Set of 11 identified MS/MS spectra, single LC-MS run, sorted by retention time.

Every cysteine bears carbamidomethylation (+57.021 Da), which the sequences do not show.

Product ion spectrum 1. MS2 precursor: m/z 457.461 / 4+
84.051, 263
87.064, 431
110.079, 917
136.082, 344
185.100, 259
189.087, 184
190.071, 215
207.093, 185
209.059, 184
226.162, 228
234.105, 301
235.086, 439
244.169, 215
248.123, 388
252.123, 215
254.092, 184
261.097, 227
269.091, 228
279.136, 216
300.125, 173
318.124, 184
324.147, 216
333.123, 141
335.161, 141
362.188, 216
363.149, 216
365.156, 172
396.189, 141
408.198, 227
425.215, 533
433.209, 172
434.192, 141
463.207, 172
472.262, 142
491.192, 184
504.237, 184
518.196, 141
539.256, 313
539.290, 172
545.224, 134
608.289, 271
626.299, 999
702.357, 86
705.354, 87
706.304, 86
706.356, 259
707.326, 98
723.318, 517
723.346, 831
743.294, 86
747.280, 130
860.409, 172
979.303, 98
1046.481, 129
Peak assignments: 425.215 = y3+, 539.256 = y4+, 608.289 = y5-H2O+, 626.299 = y5+, 706.304 = y6-NH3+, 723.346 = y6+, 860.409 = y7+, 1046.481 = y8+
Hits:
#1 NSEQNHAWHPSNYSR (prob. 90%)

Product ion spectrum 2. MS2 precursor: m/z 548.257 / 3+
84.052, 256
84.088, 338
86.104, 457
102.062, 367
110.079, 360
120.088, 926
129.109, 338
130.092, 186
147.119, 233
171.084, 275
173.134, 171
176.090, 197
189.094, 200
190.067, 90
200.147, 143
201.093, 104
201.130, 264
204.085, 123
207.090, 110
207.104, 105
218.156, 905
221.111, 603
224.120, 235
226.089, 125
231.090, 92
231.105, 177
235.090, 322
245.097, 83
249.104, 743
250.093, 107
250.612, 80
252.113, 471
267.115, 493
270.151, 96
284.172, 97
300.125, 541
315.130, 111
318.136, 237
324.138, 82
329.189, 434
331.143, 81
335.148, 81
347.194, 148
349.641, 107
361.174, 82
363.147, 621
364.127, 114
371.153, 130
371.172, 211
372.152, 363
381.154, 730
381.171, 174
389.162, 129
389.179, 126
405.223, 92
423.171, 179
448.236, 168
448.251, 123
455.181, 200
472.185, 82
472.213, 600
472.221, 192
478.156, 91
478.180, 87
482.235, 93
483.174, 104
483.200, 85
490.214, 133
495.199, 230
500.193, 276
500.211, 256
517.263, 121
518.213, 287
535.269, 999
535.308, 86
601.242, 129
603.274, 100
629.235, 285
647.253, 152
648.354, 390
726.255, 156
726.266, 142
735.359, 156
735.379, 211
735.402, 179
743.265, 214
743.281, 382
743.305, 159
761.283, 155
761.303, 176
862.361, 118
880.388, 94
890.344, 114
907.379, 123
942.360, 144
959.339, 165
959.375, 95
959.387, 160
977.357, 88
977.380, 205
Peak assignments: 315.130 = b5-H2O++, 347.194 = y3+, 363.147 = b3-H2O+, 364.127 = b3-NH3+, 372.152 = b6-H2O++, 381.154 = b3+, 448.236 = y4+, 490.214 = a4+, 500.193 = b4-H2O+, 517.263 = y5-H2O+, 518.213 = b4+, 535.269 = y5+, 629.235 = b5-H2O+, 647.253 = b5+, 648.354 = y6+, 735.379 = y7+, 743.281 = b6-H2O+, 761.303 = b6+, 890.344 = b7-H2O+, 977.380 = b8-H2O+
Hits:
#1 EHNHENFSISTEAK (prob. 99%)

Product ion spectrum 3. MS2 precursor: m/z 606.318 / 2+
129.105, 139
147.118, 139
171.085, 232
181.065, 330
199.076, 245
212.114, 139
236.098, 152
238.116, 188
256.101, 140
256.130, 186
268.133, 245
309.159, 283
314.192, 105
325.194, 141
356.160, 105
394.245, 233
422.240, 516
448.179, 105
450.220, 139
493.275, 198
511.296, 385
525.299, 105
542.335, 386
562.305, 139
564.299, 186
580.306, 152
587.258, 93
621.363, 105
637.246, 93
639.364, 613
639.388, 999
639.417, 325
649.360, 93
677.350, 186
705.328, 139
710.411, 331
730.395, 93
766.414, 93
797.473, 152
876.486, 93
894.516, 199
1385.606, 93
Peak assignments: 238.116 = int. PSA-H2O, 256.130 = int. PSA, 422.240 = int. PPNL, 493.275 = int. PPNLA, 525.299 = y5-NH3+, 542.335 = y5+, 639.388 = y6+, 710.411 = y7+, 876.486 = y9-H2O+, 894.516 = y9+
Hits:
#1 ESTPSAPPNLAK (prob. 90%)

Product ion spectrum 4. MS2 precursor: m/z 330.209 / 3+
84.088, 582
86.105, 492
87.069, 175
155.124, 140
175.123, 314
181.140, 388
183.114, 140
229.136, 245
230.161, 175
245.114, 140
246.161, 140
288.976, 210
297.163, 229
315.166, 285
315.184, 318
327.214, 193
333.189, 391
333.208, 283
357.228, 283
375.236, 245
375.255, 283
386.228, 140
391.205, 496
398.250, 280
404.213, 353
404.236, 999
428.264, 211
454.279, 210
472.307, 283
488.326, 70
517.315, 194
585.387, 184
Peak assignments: 175.123 = y1+, 229.136 = y2-NH3+, 246.161 = y2+, 315.184 = y3-H2O+, 333.189 = y3+, 357.228 = b3-H2O+, 375.236 = b3+, 404.236 = y4+, 454.279 = b4-H2O+, 517.315 = y5+, 585.387 = b5+
Hits:
#1 KFVPLASAR (prob. 98%)

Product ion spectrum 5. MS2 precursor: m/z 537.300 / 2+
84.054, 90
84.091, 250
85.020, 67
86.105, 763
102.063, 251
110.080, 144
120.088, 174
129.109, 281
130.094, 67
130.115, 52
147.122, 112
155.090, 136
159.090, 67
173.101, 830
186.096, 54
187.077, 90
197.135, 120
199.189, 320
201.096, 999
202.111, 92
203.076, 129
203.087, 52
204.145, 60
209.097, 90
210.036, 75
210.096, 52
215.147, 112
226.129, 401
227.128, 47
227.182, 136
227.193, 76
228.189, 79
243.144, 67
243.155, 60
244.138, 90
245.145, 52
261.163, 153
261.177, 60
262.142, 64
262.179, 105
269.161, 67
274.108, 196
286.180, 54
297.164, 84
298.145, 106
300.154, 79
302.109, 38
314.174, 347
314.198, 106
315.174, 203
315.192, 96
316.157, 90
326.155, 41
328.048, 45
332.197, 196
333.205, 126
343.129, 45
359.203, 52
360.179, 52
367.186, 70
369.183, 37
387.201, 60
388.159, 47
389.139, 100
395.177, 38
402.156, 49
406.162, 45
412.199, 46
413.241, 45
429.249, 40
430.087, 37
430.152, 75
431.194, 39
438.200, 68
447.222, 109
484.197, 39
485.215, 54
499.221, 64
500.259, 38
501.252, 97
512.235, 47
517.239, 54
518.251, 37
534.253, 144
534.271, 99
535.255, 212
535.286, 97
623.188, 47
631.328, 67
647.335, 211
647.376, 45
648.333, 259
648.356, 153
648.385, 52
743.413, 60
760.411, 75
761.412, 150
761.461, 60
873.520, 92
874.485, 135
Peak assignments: 286.180 = a3+, 314.174 = b3+, 315.174 = y3-NH3+, 332.197 = y3+, 447.222 = y4+, 534.253 = y5+, 647.335 = y6+, 760.411 = y7+, 873.520 = y8+
Hits:
#1 AELIISDANK (prob. 90%)

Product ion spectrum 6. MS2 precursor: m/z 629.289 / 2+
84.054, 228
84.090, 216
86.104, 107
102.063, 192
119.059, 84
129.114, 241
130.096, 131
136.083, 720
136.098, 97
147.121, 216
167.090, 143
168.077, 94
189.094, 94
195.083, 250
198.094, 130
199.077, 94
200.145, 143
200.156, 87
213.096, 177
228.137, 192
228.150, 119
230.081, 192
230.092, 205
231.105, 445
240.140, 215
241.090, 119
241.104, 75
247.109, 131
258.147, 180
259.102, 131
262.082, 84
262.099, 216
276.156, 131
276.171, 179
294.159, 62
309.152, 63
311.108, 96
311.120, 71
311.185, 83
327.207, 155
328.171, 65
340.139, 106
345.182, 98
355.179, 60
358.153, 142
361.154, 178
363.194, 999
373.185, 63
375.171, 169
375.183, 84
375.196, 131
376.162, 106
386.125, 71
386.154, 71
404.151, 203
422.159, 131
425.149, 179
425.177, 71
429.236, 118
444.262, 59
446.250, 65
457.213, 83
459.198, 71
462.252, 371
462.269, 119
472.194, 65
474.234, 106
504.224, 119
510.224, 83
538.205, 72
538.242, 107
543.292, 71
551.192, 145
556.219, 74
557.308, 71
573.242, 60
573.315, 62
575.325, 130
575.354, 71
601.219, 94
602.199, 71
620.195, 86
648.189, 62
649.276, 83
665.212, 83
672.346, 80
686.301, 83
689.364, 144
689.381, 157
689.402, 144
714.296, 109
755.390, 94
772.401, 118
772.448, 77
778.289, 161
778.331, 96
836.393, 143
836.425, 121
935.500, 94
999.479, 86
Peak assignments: 258.147 = y2-H2O+, 276.156 = y2+, 345.182 = y3-H2O+, 363.194 = y3+, 375.171 = int. M(ox)NL, 404.151 = b3-H2O+, 422.159 = b3+, 425.149 = int. YM(ox)N, 429.236 = int. LVSE, 462.252 = y4+, 551.192 = b4-H2O+, 665.212 = b5-H2O+, 672.346 = y6-NH3+, 689.381 = y6+, 836.425 = y7+, 999.479 = y8+
Hits:
#1 EEYM(ox)NLVSEK (prob. 99%)

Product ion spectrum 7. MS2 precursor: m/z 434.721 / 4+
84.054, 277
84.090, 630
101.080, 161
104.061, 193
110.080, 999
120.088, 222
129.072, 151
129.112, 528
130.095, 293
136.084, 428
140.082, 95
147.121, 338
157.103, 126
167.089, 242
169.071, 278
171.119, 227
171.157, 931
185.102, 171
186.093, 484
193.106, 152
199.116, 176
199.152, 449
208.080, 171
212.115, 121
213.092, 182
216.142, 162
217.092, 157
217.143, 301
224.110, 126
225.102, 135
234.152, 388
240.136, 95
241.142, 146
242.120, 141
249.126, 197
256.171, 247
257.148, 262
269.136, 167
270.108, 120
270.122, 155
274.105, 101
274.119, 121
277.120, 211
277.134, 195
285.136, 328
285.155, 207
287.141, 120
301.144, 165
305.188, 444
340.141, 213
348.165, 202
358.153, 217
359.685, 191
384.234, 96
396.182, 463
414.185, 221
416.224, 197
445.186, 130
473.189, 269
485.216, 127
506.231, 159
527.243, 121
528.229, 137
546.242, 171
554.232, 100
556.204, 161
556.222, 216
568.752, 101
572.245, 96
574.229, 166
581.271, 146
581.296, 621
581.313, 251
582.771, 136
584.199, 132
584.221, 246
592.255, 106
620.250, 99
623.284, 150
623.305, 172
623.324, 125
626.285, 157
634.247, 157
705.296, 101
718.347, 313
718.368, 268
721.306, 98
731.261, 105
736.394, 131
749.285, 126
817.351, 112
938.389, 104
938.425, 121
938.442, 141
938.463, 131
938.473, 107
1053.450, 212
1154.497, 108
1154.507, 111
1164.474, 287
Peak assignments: 305.188 = y3+, 359.685 = y6++, 527.243 = y9++, 568.752 = y10-H2O++, 581.296 = y5+, 626.285 = y11++, 718.347 = y6+, 938.442 = y8+, 1053.450 = y9+, 1154.507 = y10+
Hits:
#1 VVGQTPTDGYHFEASK (prob. 90%)

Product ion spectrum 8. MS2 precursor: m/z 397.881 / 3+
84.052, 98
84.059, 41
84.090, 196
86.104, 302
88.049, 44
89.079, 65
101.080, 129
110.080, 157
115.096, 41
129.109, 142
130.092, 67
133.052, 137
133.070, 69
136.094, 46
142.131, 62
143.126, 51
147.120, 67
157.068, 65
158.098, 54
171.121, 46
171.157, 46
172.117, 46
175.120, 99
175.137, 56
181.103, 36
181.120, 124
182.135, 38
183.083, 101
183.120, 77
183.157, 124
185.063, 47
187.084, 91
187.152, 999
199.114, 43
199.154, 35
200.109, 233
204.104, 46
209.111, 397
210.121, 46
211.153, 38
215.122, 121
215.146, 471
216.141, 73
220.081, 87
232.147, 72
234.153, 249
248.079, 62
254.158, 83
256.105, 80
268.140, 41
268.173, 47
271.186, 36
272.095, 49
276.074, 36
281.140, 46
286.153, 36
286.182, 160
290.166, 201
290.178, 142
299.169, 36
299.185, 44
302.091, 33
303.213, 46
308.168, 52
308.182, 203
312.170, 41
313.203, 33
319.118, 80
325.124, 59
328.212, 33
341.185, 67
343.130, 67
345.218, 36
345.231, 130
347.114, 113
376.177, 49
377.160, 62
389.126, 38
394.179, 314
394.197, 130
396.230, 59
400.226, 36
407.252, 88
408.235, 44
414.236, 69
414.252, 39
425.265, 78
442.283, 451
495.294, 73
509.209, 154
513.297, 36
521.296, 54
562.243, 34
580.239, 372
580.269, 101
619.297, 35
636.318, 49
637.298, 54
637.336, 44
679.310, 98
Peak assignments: 394.179 = y3+, 396.230 = b4-H2O+, 414.236 = b4+, 495.294 = b5-H2O+, 509.209 = y4+, 513.297 = b5+, 580.239 = y5+, 679.310 = y6+
Hits:
#1 TIAQVVADCSK (prob. 90%)

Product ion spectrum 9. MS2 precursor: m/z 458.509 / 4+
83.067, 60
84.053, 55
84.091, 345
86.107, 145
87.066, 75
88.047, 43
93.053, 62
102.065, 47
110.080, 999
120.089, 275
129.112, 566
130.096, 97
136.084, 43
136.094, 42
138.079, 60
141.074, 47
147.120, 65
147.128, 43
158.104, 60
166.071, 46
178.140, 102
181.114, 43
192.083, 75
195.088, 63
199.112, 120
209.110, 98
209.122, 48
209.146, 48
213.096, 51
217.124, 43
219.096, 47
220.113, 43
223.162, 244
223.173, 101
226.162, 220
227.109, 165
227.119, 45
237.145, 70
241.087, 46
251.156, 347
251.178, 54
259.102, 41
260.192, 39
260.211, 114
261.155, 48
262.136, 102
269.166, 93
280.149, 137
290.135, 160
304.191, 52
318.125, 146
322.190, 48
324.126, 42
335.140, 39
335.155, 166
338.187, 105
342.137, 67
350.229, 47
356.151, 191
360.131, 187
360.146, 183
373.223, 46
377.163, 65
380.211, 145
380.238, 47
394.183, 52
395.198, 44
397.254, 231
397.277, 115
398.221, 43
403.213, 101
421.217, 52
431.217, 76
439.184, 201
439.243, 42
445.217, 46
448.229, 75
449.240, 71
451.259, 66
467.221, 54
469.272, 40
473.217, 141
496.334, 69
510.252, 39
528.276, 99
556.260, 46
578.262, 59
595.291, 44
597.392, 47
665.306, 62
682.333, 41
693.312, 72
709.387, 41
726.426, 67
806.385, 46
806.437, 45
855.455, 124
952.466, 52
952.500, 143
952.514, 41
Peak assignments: 260.192 = y2+, 377.163 = b4-NH3+, 394.183 = b4+, 397.254 = y3+, 496.334 = y4+, 709.387 = y6-NH3+, 726.426 = y6+, 855.455 = y7+, 952.514 = y8+
Hits:
#1 NAAHLFPKPEETVHLK (prob. 90%)

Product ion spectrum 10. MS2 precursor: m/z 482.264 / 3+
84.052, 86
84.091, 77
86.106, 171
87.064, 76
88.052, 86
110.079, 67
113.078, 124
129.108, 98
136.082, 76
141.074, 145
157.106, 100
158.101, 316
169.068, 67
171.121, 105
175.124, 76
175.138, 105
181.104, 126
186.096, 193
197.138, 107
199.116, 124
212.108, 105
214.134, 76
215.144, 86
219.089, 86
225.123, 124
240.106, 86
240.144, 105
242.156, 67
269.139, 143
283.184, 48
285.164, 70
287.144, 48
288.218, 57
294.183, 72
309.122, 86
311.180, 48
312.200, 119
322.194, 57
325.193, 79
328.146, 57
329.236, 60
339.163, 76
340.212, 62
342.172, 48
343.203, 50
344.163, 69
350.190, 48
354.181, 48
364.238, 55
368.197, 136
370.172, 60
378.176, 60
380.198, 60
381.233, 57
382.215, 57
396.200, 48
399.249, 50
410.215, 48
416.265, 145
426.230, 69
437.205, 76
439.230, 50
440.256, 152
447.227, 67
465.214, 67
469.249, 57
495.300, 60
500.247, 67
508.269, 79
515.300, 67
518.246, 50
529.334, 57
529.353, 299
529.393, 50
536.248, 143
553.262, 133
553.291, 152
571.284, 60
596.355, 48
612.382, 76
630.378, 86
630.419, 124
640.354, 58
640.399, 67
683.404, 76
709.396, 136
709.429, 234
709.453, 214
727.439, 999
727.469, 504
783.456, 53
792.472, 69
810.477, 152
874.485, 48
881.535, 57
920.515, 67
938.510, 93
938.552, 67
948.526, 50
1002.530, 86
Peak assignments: 344.163 = b4+, 416.265 = y3+, 500.247 = b6+, 529.353 = y4+, 553.262 = b7-H2O+, 571.284 = b7+, 612.382 = y5-H2O+, 709.429 = y6-H2O+, 727.439 = y6+, 874.485 = y7+, 1002.530 = y9+
Hits:
#1 NATGVGAM(ox)PTIQIR (prob. 99%)

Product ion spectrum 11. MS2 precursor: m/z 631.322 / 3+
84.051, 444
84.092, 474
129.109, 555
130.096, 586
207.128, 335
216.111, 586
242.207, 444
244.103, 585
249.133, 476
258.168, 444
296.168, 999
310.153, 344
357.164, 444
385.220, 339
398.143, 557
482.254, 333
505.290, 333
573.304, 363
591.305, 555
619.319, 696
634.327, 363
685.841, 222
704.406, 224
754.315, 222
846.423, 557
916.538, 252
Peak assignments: 310.153 = b5++, 482.254 = b4+, 505.290 = y4+, 619.319 = b5+, 634.327 = y5+, 685.841 = b12-NH3++, 846.423 = b7+
Hits:
#1 NRNPHLNQNGIENMLK (prob. 90%)

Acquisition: The study profiles the whole proteomes of 7 Helicobacter pylori strains by LC-MS/MS. It searches the data against a non-redundant tryptic peptide database built from 52 sequenced H. pylori genomes, so that strains without a sequenced genome can also be analysed. Strains are clustered by proteome profile and compared with genome-based clustering, and phosphorylation sites are identified. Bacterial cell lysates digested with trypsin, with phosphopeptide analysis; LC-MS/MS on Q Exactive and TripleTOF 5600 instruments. The sample: organism: Helicobacter pylori. Peptides were produced with trypsin as the protease.